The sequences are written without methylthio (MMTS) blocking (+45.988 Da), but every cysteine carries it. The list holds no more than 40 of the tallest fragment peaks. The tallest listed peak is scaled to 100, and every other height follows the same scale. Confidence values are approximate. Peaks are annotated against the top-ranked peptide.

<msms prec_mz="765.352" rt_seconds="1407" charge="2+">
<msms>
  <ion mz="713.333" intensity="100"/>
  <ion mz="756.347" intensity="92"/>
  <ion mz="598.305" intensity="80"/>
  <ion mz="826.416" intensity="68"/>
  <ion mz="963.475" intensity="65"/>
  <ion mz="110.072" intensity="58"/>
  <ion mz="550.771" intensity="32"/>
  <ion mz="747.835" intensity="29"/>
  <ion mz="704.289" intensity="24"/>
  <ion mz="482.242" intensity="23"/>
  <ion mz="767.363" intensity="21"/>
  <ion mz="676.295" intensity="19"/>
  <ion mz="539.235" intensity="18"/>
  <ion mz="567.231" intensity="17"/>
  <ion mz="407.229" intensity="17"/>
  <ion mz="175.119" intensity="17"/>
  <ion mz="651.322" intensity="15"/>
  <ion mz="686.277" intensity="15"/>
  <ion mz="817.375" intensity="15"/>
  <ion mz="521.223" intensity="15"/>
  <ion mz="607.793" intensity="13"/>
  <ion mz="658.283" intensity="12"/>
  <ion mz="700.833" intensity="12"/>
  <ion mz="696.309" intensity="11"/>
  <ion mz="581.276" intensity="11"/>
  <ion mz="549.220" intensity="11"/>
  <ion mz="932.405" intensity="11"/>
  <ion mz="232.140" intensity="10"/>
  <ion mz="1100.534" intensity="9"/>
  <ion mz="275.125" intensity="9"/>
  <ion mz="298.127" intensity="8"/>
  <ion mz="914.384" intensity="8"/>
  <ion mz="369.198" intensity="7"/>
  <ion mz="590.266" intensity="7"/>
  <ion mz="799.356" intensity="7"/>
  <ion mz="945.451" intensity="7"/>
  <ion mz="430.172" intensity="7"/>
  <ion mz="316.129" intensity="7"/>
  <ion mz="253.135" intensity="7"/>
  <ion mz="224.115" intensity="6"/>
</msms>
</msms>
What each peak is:
175.119 y1
232.140 y2
369.198 y3
598.305 y6
713.333 y7
826.416 y8
963.475 y9
482.242 y9²⁺
1100.534 y10
550.771 y10²⁺
607.793 y11²⁺
700.833 y12²⁺
316.129 b2
430.172 b3
567.231 b4
704.289 b5
817.375 b6
932.405 b7
581.276 y6-NH3
696.309 y7-NH3
549.220 b4-H2O
686.277 b5-H2O
799.356 b6-H2O
914.384 b7-H2O
539.235 a4
676.295 a5
756.347 parent-H2O²⁺
275.125 int HH
110.072 immonium H
Shortlist:
#1 EWNHHIN(deam)GATHGR [almost certain]
Share of listed intensity explained: 84%
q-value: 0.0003
Precursor neutral mass: 1528.689 Da
Residues the ladder does not order: G8-T10

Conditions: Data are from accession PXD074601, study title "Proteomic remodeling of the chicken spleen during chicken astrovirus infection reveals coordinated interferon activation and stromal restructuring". The biological material was derived from Gallus gallus. The sample: strain: specific-pathogen-free White Leghorn; material: spleen; time: 4 days post-infection. Enzyme used for proteolysis: trypsin. Measured on Q Exactive.